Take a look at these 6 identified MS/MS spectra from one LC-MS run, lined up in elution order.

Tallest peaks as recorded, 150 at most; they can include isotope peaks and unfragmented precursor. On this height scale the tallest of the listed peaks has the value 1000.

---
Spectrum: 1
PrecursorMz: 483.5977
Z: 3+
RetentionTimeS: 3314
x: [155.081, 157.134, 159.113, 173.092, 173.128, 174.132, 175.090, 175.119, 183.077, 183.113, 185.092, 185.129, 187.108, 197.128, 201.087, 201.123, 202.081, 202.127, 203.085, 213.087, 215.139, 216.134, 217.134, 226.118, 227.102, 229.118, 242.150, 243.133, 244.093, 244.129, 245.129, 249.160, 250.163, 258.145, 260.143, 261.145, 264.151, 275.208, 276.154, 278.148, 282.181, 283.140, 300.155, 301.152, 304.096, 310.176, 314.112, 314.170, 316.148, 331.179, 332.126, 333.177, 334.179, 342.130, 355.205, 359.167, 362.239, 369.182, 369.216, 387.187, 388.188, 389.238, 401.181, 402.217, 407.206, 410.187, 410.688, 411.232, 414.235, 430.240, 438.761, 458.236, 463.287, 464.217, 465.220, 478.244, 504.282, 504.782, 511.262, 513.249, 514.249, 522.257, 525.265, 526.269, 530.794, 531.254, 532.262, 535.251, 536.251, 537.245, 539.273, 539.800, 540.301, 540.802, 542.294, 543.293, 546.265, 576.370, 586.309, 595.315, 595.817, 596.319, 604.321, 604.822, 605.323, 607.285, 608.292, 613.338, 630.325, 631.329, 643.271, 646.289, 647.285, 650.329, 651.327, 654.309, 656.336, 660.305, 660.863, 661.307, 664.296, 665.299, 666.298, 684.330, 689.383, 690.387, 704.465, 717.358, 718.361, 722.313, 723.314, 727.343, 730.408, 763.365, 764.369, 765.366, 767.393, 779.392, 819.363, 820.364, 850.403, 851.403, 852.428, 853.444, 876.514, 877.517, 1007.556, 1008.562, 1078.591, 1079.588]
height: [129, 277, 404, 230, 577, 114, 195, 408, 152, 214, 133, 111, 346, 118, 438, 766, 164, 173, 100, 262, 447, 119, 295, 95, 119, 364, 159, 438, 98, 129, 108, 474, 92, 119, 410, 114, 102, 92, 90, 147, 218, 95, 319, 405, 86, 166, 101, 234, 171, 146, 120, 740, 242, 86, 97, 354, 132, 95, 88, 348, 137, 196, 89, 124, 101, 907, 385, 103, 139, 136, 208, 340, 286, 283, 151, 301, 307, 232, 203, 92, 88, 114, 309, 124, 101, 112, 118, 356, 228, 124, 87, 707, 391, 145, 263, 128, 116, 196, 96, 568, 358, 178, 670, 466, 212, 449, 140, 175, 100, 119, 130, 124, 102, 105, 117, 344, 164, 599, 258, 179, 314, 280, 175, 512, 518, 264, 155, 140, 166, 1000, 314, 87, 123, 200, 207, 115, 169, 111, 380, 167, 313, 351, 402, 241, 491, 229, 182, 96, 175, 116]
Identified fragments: 539.800 y10^2; 604.321 y11^2; 595.315 y11-18^2; 876.514 y8; 604.822 y11^2 M+1; 540.301 y10^2 M+1; 595.817 y11-18^2 M+1; 504.282 y9^2; 463.287 y4; 660.863 y12^2; 504.782 y9^2 M+1; 877.517 y8 M+1; 605.323 y11^2 M+2; 438.761 y8^2; 576.370 y5; 1007.556 y9; 596.319 y11-18^2 M+2; 1078.591 y10; 242.150 b3; 704.465 y6; 540.802 y10^2 M+2; 362.239 y3; 1079.588 y10 M+1; 530.794 y10-18^2; 1008.562 y9 M+1; 275.208 y2
Candidate: GAIEAMGDKITSKK
Est. probability: 99%
Also possible: none found
Precursor mass error: +0.6 ppm
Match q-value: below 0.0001
Protein's organism: Ruegeria pomeroyi
Apparently also in the isolation window: SDRVPEIDQTYK, 3+, precursor 484.24. Ions: 310.176 y2; 359.167 b3; 458.236 b4; 654.309 y5; 684.330 b6; 767.393 y6

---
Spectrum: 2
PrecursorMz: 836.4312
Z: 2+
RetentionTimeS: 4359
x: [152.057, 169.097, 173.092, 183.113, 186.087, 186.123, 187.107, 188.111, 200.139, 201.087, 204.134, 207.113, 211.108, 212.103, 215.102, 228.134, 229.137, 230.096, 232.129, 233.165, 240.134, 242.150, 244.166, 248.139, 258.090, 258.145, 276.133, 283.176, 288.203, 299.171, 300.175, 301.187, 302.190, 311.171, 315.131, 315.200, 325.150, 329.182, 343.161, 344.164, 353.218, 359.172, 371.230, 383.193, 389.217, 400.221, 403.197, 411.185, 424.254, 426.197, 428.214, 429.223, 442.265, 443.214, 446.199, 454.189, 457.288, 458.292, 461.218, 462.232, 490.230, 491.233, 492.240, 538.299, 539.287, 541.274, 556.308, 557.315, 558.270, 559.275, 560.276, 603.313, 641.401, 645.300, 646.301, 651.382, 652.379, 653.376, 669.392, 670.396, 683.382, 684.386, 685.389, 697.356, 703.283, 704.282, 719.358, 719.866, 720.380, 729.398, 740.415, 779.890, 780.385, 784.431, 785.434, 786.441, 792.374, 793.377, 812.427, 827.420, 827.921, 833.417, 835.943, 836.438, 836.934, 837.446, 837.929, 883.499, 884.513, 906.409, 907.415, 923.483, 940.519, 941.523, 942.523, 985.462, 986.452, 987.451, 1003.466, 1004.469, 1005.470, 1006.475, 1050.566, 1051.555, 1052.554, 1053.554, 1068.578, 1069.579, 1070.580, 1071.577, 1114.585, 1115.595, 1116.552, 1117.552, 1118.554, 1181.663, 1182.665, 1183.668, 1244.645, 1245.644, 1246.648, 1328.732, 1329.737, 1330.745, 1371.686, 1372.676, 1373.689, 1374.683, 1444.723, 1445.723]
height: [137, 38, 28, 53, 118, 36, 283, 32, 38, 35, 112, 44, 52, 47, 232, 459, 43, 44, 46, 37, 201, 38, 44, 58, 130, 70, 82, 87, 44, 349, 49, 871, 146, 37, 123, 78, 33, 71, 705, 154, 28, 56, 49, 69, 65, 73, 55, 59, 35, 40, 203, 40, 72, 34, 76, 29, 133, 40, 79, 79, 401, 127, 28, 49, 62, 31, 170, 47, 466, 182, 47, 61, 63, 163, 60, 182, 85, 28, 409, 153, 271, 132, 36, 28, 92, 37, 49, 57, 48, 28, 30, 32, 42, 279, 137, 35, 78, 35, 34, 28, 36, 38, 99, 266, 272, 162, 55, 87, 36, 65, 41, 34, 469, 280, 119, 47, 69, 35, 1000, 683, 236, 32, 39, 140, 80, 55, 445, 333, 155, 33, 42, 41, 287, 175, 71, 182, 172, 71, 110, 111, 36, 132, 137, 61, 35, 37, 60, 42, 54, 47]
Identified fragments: 1003.466 y9; 301.187 y3; 1004.469 y9 M+1; 558.270 y5; 228.134 b2; 669.392 b6; 299.171 b3; 1116.552 y10; 187.107 y2-17; 1005.470 y9 M+2; 428.214 b4; 240.134 internal-EK-18; 559.275 y5 M+1; 651.382 b6-18; 1117.552 y10 M+1; 556.308 b5; 645.300 y6; 670.396 b6 M+1; 302.190 y3 M+1; 258.090 internal-PC(cam); 315.131 internal-NAE; 186.087 internal-NA; 204.134 y2; 1245.644 y11 M+1; 1244.645 y11; 703.283 internal-PNFSPC(cam); 283.176 y3-18; 461.218 y4; 792.374 y7; 400.221 a4; 442.265 internal-AEKL; 1118.554 y10 M+2; 329.182 internal-AEK; 258.145 internal-EK; 906.409 y8; 641.401 a6; 539.287 b5-17; 1373.689 y12; 646.301 y6 M+1; 411.185 b4-17; 359.172 internal-PNF; 1444.723 y13; 211.108 b2-17; 300.175 b3 M+1; 371.230 internal-EKL; 538.299 b5-18; 212.103 internal-PN; 985.462 y9-18; 1445.723 y13 M+1; 557.315 b5 M+1; 560.276 y5 M+2; 230.096 internal-PC(cam)-28; 229.137 b2 M+1; 780.385 y14^2 M+1; 1114.585 b10; 1374.683 y12 M+1; 907.415 y8 M+1; 1115.595 b10 M+1; 200.139 a2; 311.171 internal-AEK-18; 704.282 internal-PNFSPC(cam) M+1; 1246.648 y11 M+2; 186.123 y2-18; 827.921 parent-17^2; 793.377 y7 M+1; 201.087 internal-AE; 1006.475 y9 M+3; 188.111 y2-17 M+1; 779.890 y14^2; 827.420 parent-18^2; 173.092 internal-AE-28; 353.218 internal-EKL-18
Candidate: INAEKLPNFSPC(cam)PGK
Est. probability: 99%
Also possible: none found
Precursor mass error: +1.7 ppm
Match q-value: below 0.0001
Protein's organism: Ruegeria pomeroyi
Apparently also in the isolation window: DVQFIQGVTPEGRPK, 2+, precursor 835.95. Ions: 215.102 b2; 244.166 y2; 343.161 b3; 457.288 y4; 490.230 b4; 603.313 b5; 683.382 y6; 784.431 y7; 883.499 y8; 940.519 y9; 1068.578 y10; 1181.663 y11; 1328.732 y12

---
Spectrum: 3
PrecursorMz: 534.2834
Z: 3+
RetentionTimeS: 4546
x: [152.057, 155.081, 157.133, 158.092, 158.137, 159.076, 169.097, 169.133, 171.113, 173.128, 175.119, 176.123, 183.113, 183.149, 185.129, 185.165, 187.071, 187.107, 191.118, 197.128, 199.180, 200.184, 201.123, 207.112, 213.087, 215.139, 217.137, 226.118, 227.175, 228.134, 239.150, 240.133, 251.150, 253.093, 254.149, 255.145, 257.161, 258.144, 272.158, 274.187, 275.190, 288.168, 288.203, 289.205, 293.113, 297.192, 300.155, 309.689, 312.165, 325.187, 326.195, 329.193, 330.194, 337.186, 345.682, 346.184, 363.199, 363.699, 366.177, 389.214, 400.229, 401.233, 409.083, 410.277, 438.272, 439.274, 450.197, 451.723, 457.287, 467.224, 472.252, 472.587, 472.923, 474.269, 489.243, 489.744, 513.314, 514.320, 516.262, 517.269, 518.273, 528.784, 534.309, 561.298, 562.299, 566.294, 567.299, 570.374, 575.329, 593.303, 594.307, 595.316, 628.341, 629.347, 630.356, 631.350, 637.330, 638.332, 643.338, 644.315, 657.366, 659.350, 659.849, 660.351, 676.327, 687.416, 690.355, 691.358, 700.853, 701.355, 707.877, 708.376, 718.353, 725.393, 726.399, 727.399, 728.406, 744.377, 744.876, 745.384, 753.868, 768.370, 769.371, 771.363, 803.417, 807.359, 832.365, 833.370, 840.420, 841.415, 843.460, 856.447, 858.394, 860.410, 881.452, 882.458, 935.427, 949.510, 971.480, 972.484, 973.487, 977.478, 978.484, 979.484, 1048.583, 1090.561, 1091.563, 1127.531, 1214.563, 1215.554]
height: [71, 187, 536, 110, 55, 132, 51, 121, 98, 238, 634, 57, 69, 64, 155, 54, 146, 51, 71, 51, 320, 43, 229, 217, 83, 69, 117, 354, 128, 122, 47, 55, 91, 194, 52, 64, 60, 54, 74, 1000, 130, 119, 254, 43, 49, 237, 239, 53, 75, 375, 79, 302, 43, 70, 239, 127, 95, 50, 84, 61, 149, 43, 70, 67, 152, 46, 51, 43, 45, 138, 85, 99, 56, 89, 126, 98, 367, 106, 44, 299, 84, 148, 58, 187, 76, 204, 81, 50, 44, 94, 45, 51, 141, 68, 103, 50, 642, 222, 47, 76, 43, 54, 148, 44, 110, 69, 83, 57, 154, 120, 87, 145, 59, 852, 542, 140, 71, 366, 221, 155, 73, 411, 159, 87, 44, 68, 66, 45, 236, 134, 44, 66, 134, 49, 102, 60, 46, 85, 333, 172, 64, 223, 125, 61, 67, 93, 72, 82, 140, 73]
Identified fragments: 274.187 y2; 175.119 y1; 744.377 y14^2; 971.480 b9; 517.269 y5; 173.128 a2; 201.123 b2; 744.876 y14^2 M+1; 972.484 b9 M+1; 745.384 y14^2 M+2; 700.853 y13^2; 275.190 y2 M+1; 701.355 y13^2 M+1; 158.092 y1-17; 630.356 y6; 518.273 y5 M+1; 644.315 y12^2; 183.113 b2-18; 856.447 b8; 973.487 b9 M+2; 389.214 y3; 257.161 y2-17; 176.123 y1 M+1; 860.410 y8
Candidate: LSLVRGDDDLGADVR
Est. probability: 99%
Also possible: none found
Precursor mass error: +4.2 ppm
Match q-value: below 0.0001
Protein's organism: Ruegeria pomeroyi
Apparently also in the isolation window: ALPGAVIHDPDLAGPR, 3+, precursor 533.63. Ions: 185.129 b2; 329.193 y3; 400.229 y4; 513.314 y5; 628.341 y6; 725.393 y7; 840.420 y8; 977.478 y9; 1090.561 y10

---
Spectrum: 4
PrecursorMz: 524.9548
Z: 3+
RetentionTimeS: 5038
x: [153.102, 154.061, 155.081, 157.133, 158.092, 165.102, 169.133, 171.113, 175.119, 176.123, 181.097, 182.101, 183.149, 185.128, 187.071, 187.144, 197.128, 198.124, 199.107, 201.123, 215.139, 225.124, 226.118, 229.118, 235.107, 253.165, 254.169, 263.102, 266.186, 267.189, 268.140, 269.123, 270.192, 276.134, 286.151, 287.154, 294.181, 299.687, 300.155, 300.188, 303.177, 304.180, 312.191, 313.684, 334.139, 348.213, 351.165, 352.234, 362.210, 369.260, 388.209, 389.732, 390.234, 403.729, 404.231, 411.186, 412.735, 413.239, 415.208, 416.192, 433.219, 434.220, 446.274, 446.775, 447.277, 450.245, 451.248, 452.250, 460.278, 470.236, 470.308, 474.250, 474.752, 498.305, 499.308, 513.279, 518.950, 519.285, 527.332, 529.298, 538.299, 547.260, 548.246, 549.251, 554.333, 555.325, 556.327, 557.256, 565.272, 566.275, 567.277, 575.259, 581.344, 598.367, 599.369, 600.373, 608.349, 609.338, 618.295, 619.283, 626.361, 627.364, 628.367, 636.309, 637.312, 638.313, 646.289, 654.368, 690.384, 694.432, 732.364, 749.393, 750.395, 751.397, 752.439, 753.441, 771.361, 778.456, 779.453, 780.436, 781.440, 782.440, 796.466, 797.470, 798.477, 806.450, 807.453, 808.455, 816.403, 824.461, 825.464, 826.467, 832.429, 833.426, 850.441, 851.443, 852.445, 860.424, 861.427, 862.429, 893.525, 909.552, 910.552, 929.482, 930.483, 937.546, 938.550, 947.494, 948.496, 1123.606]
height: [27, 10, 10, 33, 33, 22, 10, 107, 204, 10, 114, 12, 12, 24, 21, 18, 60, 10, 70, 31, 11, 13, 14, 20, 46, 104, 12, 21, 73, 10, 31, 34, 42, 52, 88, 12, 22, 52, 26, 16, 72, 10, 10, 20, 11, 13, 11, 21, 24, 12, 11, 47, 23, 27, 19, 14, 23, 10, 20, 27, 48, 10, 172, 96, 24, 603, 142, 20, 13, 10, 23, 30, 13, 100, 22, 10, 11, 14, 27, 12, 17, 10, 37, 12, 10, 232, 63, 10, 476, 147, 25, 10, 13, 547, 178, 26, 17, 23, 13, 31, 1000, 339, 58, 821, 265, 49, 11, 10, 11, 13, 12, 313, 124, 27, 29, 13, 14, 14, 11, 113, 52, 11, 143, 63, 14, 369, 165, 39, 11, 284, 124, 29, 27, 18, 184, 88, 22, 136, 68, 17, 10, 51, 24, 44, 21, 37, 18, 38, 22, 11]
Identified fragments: 626.361 b6; 636.309 y5; 450.245 y3; 598.367 a6; 565.272 y4; 806.450 b8-18; 627.364 b6 M+1; 749.393 y6; 824.461 b8; 637.312 y5 M+1; 555.325 b5; 175.119 y1; 850.441 y7; 599.369 a6 M+1; 807.453 b8-18 M+1; 566.275 y4 M+1; 796.466 a8; 451.248 y3 M+1; 750.395 y6 M+1; 825.464 b8 M+1; 181.097 internal-PT-18; 171.113 internal-PT-28; 253.165 b2-17; 498.305 b4; 286.151 y2-17; 851.443 y7 M+1; 303.177 y2; 199.107 internal-PT; 556.327 b5 M+1; 797.470 a8 M+1; 197.128 internal-TL-18; 628.367 b6 M+2; 276.134 internal-FQ; 909.552 a9; 638.313 y5 M+2; 433.219 y3-17; 235.107 internal-DF-28; 929.482 y8-18; 270.192 b2; 808.455 b8-18 M+2; 947.494 y8; 937.546 b9; 548.246 y4-17; 158.092 y1-17; 157.133 internal-LA-28; 201.123 internal-VE-28; 619.283 y5-17; 474.250 y8^2; 826.467 b8 M+2; 832.429 y7-18; 403.729 b8-18^2; 751.397 y6 M+2; 527.332 a5; 600.373 a6 M+2; 300.155 internal-LAD; 567.277 y4 M+2; 910.552 a9 M+1; 362.210 b7^2; 185.128 internal-LA; 609.338 b6-17; 470.308 a4; 412.735 b8^2; 294.181 internal-PTL-18; 499.308 b4 M+1; 852.445 y7 M+2; 948.496 y8 M+1; 352.234 b3-17; 187.071 internal-EG; 930.483 y8-18 M+1; 263.102 internal-DF; 313.684 b6^2; 452.250 y3 M+2; 229.118 internal-VE; 404.231 b8-18^2 M+1; 833.426 y7-18 M+1; 187.144 internal-TL-28; 938.550 b9 M+1; 538.299 b5-17; 608.349 b6-18; 226.118 internal-GAP; 519.285 parent-18^3 M+1; 798.477 a8 M+2; 474.752 y8^2 M+1; 618.295 y5-18; 287.154 y2-17 M+1; 369.260 b3; 254.169 b2-17 M+1; 732.364 y6-17; 549.251 y4-17 M+1; 182.101 internal-PT-18 M+1; 1123.606 b11; 215.139 internal-TL; 334.139 internal-ADF; 518.950 parent-18^3; 434.220 y3-17 M+1; 176.123 y1 M+1; 312.191 internal-PTL; 547.260 y4-18; 413.239 b8^2 M+1; 304.180 y2 M+1
Candidate: LRVEGAPTLADFQR
Est. probability: 99%
Also possible: none found
Precursor mass error: +0.4 ppm
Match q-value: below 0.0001
Protein's organism: Ruegeria pomeroyi

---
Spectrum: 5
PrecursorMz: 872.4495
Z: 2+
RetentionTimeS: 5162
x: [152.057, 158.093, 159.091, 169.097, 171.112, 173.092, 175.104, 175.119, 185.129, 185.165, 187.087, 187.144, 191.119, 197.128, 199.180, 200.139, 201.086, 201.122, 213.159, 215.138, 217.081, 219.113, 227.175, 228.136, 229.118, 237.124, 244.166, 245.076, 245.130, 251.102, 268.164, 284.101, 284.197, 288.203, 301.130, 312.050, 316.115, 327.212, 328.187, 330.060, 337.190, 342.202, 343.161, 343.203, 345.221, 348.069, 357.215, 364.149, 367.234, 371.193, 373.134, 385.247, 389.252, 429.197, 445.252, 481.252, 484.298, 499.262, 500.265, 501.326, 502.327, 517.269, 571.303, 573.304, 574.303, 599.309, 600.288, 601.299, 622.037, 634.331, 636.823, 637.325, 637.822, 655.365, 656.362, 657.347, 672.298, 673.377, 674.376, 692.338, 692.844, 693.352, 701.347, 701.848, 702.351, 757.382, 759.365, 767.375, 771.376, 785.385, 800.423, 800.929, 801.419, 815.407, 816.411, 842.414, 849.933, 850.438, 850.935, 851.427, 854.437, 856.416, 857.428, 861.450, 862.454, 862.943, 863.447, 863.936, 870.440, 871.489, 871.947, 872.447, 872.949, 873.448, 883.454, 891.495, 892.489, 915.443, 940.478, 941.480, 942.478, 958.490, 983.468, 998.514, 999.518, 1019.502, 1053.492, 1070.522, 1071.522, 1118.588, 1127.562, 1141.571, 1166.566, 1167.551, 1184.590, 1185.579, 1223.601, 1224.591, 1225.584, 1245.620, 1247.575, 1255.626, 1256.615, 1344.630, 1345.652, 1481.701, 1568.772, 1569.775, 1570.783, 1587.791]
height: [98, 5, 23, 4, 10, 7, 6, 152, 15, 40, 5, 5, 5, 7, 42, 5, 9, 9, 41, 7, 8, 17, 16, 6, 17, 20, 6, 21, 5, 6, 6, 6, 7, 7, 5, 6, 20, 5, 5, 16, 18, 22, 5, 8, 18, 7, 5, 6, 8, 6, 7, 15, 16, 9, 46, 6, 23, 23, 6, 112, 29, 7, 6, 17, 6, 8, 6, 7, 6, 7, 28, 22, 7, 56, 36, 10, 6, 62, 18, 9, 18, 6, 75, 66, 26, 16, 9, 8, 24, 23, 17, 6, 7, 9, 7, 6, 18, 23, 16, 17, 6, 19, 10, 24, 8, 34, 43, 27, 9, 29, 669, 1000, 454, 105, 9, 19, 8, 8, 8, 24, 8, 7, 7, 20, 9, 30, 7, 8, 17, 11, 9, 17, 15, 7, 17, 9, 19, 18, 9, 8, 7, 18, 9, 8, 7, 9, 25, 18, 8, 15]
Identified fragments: 872.447 parent^2 M+1; 871.947 parent^2; 872.949 parent^2 M+2; 175.119 y1; 501.326 y4; 873.448 parent^2 M+3; 701.347 y13^2; 701.848 y13^2 M+1; 673.377 y6; 655.365 y6-18; 863.447 parent-17^2; 199.180 a2; 656.362 y6-18 M+1; 862.943 parent-18^2; 502.327 y4 M+1; 636.823 y12^2; 702.351 y13^2 M+2; 1568.772 b15; 941.480 y9-17; 771.376 y7-17; 159.091 imm. W; 484.298 y4-17; 785.385 b7; 342.202 b3; 637.325 y12^2 M+1; 245.076 internal-DE; 316.115 internal-DEA; 856.416 b8; 692.844 y13-17^2; 1569.775 b15 M+1; 674.376 y6 M+1; 1255.626 y12-17; 229.118 internal-LD; 1071.522 b10 M+1; 1184.590 y11-17; 227.175 b2; 171.112 internal-AV; 815.407 y15^2; 201.086 internal-EA; 429.197 internal-LDEA; 692.338 y13-18^2; 1127.562 y10-17; 870.440 y8-17; 201.122 internal-LD-28; 942.478 y9-17 M+1; 343.203 b3 M+1; 599.309 b6; 1070.522 b10; 767.375 b7-18; 940.478 y9-18; 1570.783 b15 M+2; 217.081 internal-DE-28; 373.134 internal-DEAG; 637.822 y12^2 M+2; 601.299 y11^2; 173.092 internal-EA-28; 958.490 y9; 327.212 internal-GIR; 343.161 internal-AVDG; 158.093 y1-17
Candidate: LLDEAGWAVDGDGIRR with an M+1 precursor
Est. probability: 90%
Also possible: none found

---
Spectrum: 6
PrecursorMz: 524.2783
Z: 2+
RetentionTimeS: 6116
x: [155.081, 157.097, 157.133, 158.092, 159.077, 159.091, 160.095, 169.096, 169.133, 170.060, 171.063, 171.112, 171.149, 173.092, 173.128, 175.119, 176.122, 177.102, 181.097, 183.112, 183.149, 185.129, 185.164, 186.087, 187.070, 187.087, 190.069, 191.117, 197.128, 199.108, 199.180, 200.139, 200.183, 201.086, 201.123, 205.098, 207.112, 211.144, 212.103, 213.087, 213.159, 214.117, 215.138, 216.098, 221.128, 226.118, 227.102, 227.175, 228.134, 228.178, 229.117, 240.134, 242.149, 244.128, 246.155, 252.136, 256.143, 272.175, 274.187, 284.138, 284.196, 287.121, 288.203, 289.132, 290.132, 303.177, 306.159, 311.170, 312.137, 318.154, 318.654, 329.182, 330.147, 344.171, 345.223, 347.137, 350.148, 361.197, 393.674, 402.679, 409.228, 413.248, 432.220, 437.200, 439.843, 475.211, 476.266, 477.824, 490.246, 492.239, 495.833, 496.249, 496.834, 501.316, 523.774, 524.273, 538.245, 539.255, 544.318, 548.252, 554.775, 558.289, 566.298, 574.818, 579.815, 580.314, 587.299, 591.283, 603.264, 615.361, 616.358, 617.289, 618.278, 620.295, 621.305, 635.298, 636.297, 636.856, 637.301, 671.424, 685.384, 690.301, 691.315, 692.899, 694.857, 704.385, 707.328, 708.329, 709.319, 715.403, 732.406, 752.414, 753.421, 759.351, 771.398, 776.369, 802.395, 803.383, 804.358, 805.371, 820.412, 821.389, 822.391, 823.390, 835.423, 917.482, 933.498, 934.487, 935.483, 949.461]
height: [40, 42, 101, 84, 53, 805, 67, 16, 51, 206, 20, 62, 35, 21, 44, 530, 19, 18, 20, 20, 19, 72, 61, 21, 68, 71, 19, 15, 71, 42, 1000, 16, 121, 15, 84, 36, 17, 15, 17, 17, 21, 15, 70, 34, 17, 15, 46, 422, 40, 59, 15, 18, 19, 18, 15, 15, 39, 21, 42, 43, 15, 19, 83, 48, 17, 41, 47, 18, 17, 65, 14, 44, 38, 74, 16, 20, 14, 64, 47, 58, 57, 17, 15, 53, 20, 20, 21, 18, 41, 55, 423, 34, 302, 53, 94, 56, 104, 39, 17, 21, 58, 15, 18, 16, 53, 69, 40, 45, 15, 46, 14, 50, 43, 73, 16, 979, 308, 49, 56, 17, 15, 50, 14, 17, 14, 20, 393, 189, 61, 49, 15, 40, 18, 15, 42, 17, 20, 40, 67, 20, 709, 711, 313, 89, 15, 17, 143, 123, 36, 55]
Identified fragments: 199.180 a2; 635.298 y5; 159.091 imm. W; 175.119 y1; 227.175 b2; 636.297 y5 M+1; 200.183 a2 M+1; 538.245 y4; 158.092 y1-17; 804.358 y6-17; 160.095 imm. W M+1; 318.154 y5^2; 171.112 internal-PT-28; 228.178 b2 M+1; 402.679 y6-17^2; 524.273 parent^2; 637.301 y5 M+2; 437.200 y3; 617.289 y5-18; 289.132 y2-17; 306.159 y2; 284.138 internal-WP; 618.278 y5-17; 199.108 internal-PT; 256.143 internal-WP-28; 330.147 internal-PTM; 181.097 internal-PT-18; 176.122 y1 M+1; 312.137 internal-PTM-18; 318.654 y5^2 M+1
Candidate: IIWPTMMR
Est. probability: 99%
Also possible: none found
Precursor mass error: +1.4 ppm
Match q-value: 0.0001
Protein's organism: Ruegeria pomeroyi
Apparently also in the isolation window: ILLSQMWR, 2+, precursor 523.79. Ions: 361.197 y2; 492.239 y3; 620.295 y4; 707.328 y5; 820.412 y6; 933.498 y7

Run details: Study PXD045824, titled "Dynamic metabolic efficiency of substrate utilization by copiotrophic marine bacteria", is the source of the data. Species in the dataset: Alteromonas macleodii and Ruegeria pomeroyi DSS-3. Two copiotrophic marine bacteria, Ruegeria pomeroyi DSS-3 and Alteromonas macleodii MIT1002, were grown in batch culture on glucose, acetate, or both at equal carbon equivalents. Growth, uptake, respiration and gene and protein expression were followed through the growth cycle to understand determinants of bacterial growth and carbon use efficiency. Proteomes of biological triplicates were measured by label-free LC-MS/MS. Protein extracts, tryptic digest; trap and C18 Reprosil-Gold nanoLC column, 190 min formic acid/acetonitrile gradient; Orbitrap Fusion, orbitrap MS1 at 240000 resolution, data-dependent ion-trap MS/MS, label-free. Sample details: strain: DSS-3; material: cells; medium: glucose + acetate. The digestion used trypsin. Instrument of acquisition: Orbitrap Fusion.